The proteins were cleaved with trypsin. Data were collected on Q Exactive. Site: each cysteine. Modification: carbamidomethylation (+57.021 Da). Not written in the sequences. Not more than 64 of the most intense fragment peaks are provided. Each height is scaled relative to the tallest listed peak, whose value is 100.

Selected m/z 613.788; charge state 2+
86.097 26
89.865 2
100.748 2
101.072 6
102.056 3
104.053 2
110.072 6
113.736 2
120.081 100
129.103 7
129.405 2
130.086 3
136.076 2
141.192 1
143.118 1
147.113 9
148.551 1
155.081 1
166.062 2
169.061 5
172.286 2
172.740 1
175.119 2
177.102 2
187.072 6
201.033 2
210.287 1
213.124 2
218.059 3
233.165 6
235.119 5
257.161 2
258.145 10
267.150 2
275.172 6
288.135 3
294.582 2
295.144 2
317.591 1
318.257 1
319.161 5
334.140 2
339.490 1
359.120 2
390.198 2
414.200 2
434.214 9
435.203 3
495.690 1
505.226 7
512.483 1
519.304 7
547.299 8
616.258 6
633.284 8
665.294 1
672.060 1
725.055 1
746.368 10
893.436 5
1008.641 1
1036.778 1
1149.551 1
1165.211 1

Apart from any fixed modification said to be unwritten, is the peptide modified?
No modification to report.

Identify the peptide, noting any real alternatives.
#1 EGFFLQDDQK (99%)

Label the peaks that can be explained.
  120.081 imm(F)
  86.097 imm(L/I)
  258.145 y2-17
  746.368 y6
  147.113 y1
  633.284 y5
  129.103 y1-18
  505.226 y4
  101.072 imm(Q)
  187.072 b2
  275.172 y2
  616.258 y5-17
  169.061 b2-18
  893.436 y7
  130.086 y1-17
  102.056 a1
  334.140 b3
  257.161 y2-18
  267.150 internal FF-28
  390.198 y3
  295.144 internal FF
  359.120 internal QDD

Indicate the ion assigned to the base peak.
The peak at m/z 120.081 is imm(F): the immonium ion of phenylalanine.

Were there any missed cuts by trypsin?
Missed sites: 0.